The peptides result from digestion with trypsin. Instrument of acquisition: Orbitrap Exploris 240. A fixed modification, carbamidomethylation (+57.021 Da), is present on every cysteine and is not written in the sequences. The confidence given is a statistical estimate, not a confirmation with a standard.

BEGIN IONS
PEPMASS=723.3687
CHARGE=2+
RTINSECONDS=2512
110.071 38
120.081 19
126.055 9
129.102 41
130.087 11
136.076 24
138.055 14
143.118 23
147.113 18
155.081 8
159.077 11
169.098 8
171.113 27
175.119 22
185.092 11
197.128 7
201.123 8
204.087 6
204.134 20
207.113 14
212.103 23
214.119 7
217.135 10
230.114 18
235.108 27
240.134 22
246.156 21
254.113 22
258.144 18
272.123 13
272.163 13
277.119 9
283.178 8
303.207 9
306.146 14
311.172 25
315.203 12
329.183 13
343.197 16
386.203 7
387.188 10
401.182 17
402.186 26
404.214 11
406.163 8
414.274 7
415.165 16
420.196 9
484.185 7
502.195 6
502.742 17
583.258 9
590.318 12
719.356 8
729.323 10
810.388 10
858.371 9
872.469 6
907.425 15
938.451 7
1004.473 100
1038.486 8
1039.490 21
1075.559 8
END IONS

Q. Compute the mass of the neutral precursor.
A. A neutral mass of 1444.723 Da follows from (m/z − 1.00728) × 2.

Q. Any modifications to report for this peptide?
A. No, none to report.

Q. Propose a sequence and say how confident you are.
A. VASALPGMESVQEK
Match confidence: confident, 99%
Not ruled out: n/a

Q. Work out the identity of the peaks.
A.
147.11  y1
404.21  y3
590.32  y5
719.36  y6
907.43  y8
1004.47  y9
502.74  y9^2
171.11  b2
258.14  b3
329.18  b4
129.10  y1-H2O
130.09  y1-NH3
386.20  y3-H2O
387.19  y3-NH3
240.13  b3-H2O
311.17  b4-H2O
143.12  a2
212.10  internal-ASA-H2O
230.11  internal-ASA
272.16  internal-SAL
343.20  internal-ASAL
415.17  internal-PGME
502.20  internal-PGMES

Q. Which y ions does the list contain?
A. y1, y3, y5, y6, y8 and y9.

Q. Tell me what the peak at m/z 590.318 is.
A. The peak at m/z 590.318 is assigned to y5, which represents the last 5 residues (SVQEK), charge 1+.